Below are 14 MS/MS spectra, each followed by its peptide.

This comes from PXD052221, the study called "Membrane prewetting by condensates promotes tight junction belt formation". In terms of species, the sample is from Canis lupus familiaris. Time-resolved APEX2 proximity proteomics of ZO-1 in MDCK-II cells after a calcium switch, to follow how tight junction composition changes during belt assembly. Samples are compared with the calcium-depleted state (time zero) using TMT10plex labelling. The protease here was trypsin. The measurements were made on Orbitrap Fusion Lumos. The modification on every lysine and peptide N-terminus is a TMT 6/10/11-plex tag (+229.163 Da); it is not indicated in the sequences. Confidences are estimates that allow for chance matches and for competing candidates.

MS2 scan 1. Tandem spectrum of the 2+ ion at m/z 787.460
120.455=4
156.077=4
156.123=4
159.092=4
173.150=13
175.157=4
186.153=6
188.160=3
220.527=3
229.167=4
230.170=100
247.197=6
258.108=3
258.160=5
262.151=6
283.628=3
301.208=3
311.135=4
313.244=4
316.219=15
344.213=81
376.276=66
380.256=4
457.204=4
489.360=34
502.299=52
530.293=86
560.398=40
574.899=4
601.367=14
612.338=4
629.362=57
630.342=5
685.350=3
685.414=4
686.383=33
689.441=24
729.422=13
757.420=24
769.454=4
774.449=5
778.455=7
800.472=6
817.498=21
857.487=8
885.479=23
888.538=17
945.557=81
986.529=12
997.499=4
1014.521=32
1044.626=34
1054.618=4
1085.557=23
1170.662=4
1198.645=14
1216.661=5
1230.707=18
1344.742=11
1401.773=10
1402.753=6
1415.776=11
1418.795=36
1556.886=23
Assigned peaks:
376.276: y1
489.360: y2
560.398: y3
689.441: y4
817.498: y5
888.538: y6
945.557: y7
1044.626: y8
1230.707: y9
344.213: b1
530.293: b2
629.362: b3
686.383: b4
757.420: b5
885.479: b6
1014.521: b7
1085.557: b8
1198.645: b9
800.472: y5-NH3
612.338: b3-NH3
997.499: b7-NH3
316.219: a1
502.299: a2
601.367: a3
729.422: a5
857.487: a6
986.529: a7
778.455: parent-H2O 2+
258.108: int(QE)
159.092: immonium W
230.170: intact tag
Rank 1: NWVGAQEALK
Confidence: 0.99
Mods: only the fixed ones | Order not shown by the fragments: none

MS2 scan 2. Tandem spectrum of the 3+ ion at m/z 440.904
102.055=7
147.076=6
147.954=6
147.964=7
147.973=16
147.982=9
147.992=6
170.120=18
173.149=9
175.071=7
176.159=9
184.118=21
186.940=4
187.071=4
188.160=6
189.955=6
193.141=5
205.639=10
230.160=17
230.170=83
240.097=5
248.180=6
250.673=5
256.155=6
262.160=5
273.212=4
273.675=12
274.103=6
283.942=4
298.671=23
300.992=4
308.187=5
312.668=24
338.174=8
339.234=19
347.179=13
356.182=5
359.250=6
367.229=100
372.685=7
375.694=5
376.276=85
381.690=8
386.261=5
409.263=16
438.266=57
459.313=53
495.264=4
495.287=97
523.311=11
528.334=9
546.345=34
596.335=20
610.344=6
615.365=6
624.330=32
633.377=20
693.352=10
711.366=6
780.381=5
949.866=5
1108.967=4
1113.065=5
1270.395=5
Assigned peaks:
376.276: y1
523.311: y2
262.160: y2 2+
610.344: y3
367.229: b1
184.118: b1 2+
438.266: b2
495.287: b3
624.330: b4
312.668: b4 2+
711.366: b5
356.182: b5 2+
359.250: y1-NH3
459.313: y2-CH4SO
230.160: y2-CH4SO 2+
546.345: y3-CH4SO
633.377: y4-CH4SO
693.352: b5-H2O
347.179: b5-H2O 2+
780.381: b6-H2O
339.234: a1
596.335: a4
147.076: int(SS-CO)
175.071: int(SS)
187.071: int(GE)
274.103: int(GES)
102.055: immonium E
230.170: intact tag
Rank 1: HAGESSM[+15.9949]K
Confidence: 0.99
Mods: oxidation on M7 | Order not shown by the fragments: none

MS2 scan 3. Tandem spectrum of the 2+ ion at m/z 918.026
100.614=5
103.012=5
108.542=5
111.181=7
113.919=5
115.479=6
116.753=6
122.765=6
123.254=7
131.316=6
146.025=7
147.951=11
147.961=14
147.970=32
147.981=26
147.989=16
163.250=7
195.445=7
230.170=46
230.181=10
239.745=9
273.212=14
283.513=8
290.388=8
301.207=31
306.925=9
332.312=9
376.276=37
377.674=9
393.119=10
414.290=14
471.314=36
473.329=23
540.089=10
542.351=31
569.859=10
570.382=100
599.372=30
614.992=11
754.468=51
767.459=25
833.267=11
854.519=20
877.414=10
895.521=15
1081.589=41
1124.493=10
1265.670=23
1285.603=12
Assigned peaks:
376.276: y1
473.329: y2
570.382: y3
754.468: y5
301.207: b1
414.290: b2
471.314: b3
542.351: b4
599.372: b5
767.459: b7
895.521: b8
1081.589: b10
1265.670: b12
273.212: a1
230.170: intact tag
Rank 1: ALGAGPAQGEPSPPK
Confidence: 0.99
Mods: only the fixed ones | Order not shown by the fragments: P6-A7, G9-E10, P11-S12

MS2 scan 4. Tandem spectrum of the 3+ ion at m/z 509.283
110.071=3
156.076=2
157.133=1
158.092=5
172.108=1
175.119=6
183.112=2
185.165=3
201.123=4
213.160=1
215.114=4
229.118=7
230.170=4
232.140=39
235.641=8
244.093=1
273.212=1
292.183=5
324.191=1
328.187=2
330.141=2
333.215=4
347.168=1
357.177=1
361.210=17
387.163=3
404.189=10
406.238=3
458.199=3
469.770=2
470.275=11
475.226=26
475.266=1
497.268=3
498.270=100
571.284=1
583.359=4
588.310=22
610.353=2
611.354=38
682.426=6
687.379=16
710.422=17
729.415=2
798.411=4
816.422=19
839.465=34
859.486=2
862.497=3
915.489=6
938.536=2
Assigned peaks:
175.119: y1
232.140: y2
347.168: y3
404.189: y4
475.226: y5
588.310: y6
687.379: y7
816.422: y8
915.489: y9
361.210: b1
498.270: b2
611.354: b3
710.422: b4
839.465: b5
938.536: b6
469.770: b6 2+
158.092: y1-NH3
215.114: y2-NH3
330.141: y3-NH3
387.163: y4-NH3
458.199: y5-NH3
571.284: y6-NH3
798.411: y8-H2O
333.215: a1
470.275: a2
583.359: a3
682.426: a4
185.165: int(IV-CO)
201.123: int(VE-CO)
213.160: int(IV)
229.118: int(VE)
244.093: int(AGD)
328.187: int(VEV)
357.177: int(LAGD)
110.071: immonium H
230.170: intact tag
Rank 1: MHIVEVLAGDGR
Confidence: 0.99
Mods: only the fixed ones | Order not shown by the fragments: none

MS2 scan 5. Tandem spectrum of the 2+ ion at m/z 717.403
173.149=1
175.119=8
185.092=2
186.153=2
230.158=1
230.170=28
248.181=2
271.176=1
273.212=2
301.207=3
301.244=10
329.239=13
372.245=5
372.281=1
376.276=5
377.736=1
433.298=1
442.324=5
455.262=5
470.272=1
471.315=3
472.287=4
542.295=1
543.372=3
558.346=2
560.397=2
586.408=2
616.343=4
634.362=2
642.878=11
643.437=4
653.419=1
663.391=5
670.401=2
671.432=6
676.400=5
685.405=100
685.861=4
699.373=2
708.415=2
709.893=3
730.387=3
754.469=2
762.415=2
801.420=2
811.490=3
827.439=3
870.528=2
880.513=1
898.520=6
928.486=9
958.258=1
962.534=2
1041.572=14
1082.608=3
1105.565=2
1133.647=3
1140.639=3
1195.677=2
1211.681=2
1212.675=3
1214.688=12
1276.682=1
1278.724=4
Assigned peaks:
175.119: y1
472.287: y4
616.343: y6
1105.565: y10
329.239: b1
442.324: b2
543.372: b3
671.432: b4
271.176: y2-NH3
455.262: y4-NH3
542.295: y5-NH3
827.439: y8-CH4SO
928.486: y9-CH4SO
653.419: b4-H2O
754.469: b5-CH4SO
811.490: b6-CH4SO
898.520: b7-CH4SO
1041.572: b8-H2O
1082.608: b9-CH4SO
301.244: a1
643.437: a4
685.405: parent-CH4SO 2+
230.170: intact tag
Rank 1: VLTQM[+15.9949]GSPSIR
Confidence: 0.99
Mods: oxidation on M5 | Order not shown by the fragments: G6-S7, P8-I10

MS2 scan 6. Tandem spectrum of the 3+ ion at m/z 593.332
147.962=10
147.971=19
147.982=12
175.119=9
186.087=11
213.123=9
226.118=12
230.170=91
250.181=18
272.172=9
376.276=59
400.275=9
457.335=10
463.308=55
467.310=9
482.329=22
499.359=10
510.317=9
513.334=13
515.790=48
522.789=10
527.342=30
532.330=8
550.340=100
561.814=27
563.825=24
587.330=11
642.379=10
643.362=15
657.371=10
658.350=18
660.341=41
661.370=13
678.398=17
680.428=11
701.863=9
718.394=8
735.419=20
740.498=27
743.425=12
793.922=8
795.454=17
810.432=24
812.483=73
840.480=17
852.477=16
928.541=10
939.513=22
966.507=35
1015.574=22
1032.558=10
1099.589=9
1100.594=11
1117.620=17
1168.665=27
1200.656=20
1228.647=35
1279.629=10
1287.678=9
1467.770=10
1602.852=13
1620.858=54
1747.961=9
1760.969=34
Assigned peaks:
376.276: y1
463.308: y2
550.340: y3
678.398: y4
735.419: y5
966.507: y8
1279.629: y11
499.359: b2
250.181: b2 2+
812.483: b5
1100.594: b9
1228.647: b10
658.350: b11 2+
701.863: b12 2+
532.330: y3-H2O
661.370: y4-NH3
718.394: y5-NH3
482.329: b2-NH3
680.428: b4-NH3
795.454: b5-NH3
852.477: b6-NH3
939.513: b7-NH3
1200.656: a10
587.330: parent-H2O 3+
186.087: int(GQ)
230.170: intact tag
Rank 1: LRPTDGSSGQSSK
Confidence: 0.99
Mods: only the fixed ones | Order not shown by the fragments: L1-R2, P3-D5, G6-S8

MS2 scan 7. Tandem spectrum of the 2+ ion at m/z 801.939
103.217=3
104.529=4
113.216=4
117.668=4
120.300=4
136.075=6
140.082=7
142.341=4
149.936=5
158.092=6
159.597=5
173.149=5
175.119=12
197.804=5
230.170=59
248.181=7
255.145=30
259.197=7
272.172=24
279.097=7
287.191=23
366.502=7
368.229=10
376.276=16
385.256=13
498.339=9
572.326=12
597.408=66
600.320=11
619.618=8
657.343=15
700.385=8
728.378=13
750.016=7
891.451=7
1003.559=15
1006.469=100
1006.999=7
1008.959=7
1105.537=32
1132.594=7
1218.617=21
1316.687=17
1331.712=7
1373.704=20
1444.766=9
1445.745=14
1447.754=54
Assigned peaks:
175.119: y1
272.172: y2
385.256: y3
498.339: y4
597.408: y5
1003.559: y9
1132.594: y10
1316.687: y12
287.191: b1
600.320: b4
657.343: b5
728.378: b6
1006.469: b8
1105.537: b9
1218.617: b10
1331.712: b11
158.092: y1-NH3
255.145: y2-NH3
368.229: y3-NH3
259.197: a1
572.326: a4
700.385: a6
279.097: int(YD)
136.075: immonium Y
230.170: intact tag
Rank 1: GPSEGAYDVILPR
Confidence: 0.99
Mods: only the fixed ones | Order not shown by the fragments: P2-S3, Y7-D8

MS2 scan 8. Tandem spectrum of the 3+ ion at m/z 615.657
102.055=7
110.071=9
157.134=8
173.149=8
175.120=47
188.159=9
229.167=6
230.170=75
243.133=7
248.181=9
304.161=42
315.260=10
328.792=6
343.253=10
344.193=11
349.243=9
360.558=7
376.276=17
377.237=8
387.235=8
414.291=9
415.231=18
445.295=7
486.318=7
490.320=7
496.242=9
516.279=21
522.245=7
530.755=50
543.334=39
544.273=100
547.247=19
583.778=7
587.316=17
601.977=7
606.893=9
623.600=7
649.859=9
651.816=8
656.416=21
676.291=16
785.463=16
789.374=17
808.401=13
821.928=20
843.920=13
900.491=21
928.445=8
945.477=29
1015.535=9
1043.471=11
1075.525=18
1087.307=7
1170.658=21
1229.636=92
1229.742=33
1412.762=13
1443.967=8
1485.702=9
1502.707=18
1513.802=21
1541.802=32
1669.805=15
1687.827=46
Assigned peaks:
175.120: y1
304.161: y2
547.247: y4
676.291: y5
789.374: y6
945.477: y7
530.755: y8 2+
651.816: y10 2+
1502.707: y12
343.253: b1
414.291: b2
543.334: b3
656.416: b4
785.463: b5
900.491: b6
649.859: b9 2+
1412.762: b10
1541.802: b11
928.445: y7-NH3
1043.471: y8-NH3
522.245: y8-NH3 2+
315.260: a1
1513.802: a11
102.055: immonium E
230.170: intact tag
Rank 1: IAELEDRLENEER
Confidence: 0.99
Mods: only the fixed ones | Order not shown by the fragments: none

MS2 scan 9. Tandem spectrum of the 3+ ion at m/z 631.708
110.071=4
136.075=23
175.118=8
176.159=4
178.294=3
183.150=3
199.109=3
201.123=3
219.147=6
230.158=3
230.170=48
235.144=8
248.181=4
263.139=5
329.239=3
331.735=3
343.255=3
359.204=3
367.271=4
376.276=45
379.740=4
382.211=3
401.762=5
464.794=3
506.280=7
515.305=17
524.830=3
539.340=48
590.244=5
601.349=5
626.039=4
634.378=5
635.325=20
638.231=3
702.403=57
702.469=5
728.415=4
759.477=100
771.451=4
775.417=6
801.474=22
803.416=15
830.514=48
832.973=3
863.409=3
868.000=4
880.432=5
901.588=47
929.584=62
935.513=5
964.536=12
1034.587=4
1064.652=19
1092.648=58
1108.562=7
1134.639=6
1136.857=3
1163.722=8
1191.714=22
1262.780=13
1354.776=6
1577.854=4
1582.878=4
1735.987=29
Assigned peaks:
376.276: y1
539.340: y2
702.403: y3
801.474: y4
964.536: y5
1134.639: y7
759.477: b3
830.514: b4
929.584: b5
1092.648: b6
1191.714: b7
1354.776: b8
901.588: a5
1064.652: a6
1163.722: a7
626.039: parent-NH3 3+
235.144: int(VY-CO)
263.139: int(VY)
136.075: immonium Y
230.170: intact tag
Rank 1: KGDAVYVYYK
Confidence: 0.99
Mods: only the fixed ones | Order not shown by the fragments: K1-D3

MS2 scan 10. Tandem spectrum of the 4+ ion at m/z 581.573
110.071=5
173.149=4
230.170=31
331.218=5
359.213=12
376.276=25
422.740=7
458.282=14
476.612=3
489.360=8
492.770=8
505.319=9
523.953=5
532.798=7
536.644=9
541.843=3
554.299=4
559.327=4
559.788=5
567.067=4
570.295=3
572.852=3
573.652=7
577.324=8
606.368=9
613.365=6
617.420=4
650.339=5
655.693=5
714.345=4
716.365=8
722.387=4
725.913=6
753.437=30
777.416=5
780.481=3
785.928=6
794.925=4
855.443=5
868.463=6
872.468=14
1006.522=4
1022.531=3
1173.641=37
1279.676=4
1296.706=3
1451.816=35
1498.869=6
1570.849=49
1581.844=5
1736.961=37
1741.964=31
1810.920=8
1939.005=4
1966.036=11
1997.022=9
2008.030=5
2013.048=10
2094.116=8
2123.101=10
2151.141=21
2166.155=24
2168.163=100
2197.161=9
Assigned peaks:
376.276: y1
505.319: y2
606.368: y3
753.437: y4
868.463: y5
613.365: y6 2+
1451.816: y8
536.644: y9 3+
1736.961: y10
655.693: y12 3+
359.213: b1
458.282: b2
716.365: b4
872.468: b5
1570.849: b9
785.928: b9 2+
855.443: b5-NH3
777.416: b9-NH3 2+
331.218: a1
559.327: a3
230.170: intact tag
Rank 1: EVEERPEKDFTEK
Confidence: 0.99
Mods: only the fixed ones | Order not shown by the fragments: P6-E7

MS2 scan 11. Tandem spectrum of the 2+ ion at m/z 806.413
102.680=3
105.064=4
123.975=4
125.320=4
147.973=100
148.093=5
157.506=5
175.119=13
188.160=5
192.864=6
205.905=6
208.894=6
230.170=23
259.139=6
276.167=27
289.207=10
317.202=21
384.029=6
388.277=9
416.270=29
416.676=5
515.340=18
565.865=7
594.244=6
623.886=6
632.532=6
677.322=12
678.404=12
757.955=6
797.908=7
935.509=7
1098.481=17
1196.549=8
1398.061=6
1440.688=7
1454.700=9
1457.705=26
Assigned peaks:
175.119: y1
276.167: y2
677.322: y6
1196.549: y10
317.202: b1
416.270: b2
515.340: b3
678.404: b4
935.509: b6
259.139: y2-NH3
289.207: a1
388.277: a2
797.908: parent-NH3 2+
230.170: intact tag
Rank 1: SVVYQETNGETR
Confidence: 0.99
Mods: only the fixed ones | Order not shown by the fragments: Q5-E6, T7-E10

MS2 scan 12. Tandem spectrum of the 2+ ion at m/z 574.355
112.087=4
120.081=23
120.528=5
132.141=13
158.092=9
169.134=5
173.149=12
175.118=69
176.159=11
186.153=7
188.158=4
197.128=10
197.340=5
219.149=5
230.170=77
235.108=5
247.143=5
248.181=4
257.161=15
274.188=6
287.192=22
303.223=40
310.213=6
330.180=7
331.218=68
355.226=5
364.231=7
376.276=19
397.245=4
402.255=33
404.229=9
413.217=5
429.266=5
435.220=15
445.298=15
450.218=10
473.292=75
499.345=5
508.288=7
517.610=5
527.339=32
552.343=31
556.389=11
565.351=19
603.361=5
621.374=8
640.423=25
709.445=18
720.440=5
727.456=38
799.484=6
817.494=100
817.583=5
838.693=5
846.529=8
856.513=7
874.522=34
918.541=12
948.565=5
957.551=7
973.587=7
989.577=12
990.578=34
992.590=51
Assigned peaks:
175.118: y1
274.188: y2
508.288: y4
621.374: y5
720.440: y6
817.494: y7
331.218: b1
527.339: b3
640.423: b4
727.456: b5
874.522: b6
973.587: b7
158.092: y1-NH3
257.161: y2-NH3
404.229: y3-NH3
603.361: y5-H2O
799.484: y7-H2O
709.445: b5-H2O
856.513: b6-H2O
303.223: a1
499.345: a3
846.529: a6
565.351: parent-H2O 2+
169.134: int(PV-CO)
197.128: int(PV)
219.149: int(FV-CO)
235.108: int(SF)
247.143: int(FV)
310.213: int(PVL)
397.245: int(PVLS)
112.087: immonium R-NH3
120.081: immonium F
230.170: intact tag
Rank 1: TPVLSFVR
Confidence: 0.99
Mods: only the fixed ones | Order not shown by the fragments: none

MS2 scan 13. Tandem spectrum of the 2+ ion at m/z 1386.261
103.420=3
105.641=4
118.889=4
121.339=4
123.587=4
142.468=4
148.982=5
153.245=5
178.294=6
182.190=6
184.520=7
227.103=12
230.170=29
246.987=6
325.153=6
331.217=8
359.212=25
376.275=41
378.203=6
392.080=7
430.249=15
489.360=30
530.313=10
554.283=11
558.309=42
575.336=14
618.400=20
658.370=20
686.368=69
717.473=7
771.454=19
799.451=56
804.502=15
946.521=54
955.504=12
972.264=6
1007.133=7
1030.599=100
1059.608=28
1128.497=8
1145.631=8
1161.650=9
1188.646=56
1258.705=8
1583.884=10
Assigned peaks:
376.275: y1
489.360: y2
618.400: y3
717.473: y4
804.502: y5
1030.599: y7
1145.631: y8
1258.705: y9
1583.884: y12
359.212: b1
430.249: b2
558.309: b3
686.368: b4
799.451: b5
946.521: b6
1059.608: b7
1188.646: b8
331.217: a1
530.313: a3
658.370: a4
771.454: a5
227.103: int(EP)
554.283: int(PEVLD)
230.170: intact tag
Rank 1: EAQQLFLEPEVLDPESVELK
Confidence: 0.99
Mods: only the fixed ones | Order not shown by the fragments: P9-V11, P14-E15

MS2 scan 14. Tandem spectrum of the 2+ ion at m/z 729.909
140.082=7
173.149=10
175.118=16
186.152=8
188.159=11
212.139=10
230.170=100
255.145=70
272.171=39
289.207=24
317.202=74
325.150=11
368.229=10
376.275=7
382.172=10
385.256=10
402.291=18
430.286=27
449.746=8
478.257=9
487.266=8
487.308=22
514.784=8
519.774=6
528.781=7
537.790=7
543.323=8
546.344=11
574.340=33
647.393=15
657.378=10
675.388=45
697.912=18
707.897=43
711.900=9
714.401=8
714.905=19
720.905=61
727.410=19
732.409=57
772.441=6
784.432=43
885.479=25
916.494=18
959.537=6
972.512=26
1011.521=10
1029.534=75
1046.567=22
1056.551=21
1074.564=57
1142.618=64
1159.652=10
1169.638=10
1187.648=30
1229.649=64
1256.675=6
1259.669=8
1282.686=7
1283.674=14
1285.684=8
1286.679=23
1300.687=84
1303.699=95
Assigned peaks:
175.118: y1
272.171: y2
385.256: y3
543.323: y5
727.410: y7
784.432: y8
885.479: y9
972.512: y10
1029.534: y11
1142.618: y12
317.202: b1
430.286: b2
487.308: b3
574.340: b4
675.388: b5
732.409: b6
916.494: b8
1074.564: b10
1187.648: b11
255.145: y2-NH3
368.229: y3-NH3
1011.521: y11-H2O
657.378: b5-H2O
714.401: b6-H2O
1056.551: b10-H2O
1169.638: b11-H2O
289.207: a1
402.291: a2
546.344: a4
647.393: a5
1046.567: a10
1159.652: a11
720.905: parent-H2O 2+
230.170: intact tag
Rank 1: SLGSTGPSGTLPR
Confidence: 0.99
Mods: only the fixed ones | Order not shown by the fragments: P7-S8, G9-T10